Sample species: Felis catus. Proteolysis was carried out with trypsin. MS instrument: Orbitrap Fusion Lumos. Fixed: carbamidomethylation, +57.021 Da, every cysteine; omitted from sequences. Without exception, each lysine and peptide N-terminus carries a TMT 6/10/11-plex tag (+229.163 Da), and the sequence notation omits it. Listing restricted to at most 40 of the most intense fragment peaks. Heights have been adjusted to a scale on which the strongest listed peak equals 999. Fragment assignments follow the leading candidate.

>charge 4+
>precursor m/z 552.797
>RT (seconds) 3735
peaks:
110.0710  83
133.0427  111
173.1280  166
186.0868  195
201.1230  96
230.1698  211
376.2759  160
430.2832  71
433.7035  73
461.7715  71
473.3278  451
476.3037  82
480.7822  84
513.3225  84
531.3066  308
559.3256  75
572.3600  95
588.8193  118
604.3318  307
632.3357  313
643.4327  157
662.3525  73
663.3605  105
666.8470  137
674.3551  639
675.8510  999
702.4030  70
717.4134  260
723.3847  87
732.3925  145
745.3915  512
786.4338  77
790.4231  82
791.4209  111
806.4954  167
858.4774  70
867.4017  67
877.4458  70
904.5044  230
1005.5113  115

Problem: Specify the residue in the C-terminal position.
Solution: Residue: arginine (R).

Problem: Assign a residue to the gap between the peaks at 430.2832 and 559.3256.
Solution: Observed difference: 129.0424. Matching residue: glutamate (E). Residue mass: 129.0426.

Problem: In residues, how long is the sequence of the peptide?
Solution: Its length is 16 residues.

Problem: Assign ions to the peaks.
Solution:
y6++	480.7822
y7++	531.3066
y8++	588.8193
y9++	632.3357
y10++	675.8510
y11++	732.3925
b2+	430.2832
b3+	559.3256
b4+	674.3551
b5+	745.3915
b6+	858.4774
y10-H2O++	666.8470
y11-H2O++	723.3847
LS-CO internal	173.1280
LS internal	201.1230
H immonium	110.0710
cleaved tag	230.1698

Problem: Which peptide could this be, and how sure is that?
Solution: {"SLEDALSSDTSGHFKR": "almost certain"}

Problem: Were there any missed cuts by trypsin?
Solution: Total missed: 1 (after K15).

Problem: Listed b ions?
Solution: b2, b3, b4, b5 and b6.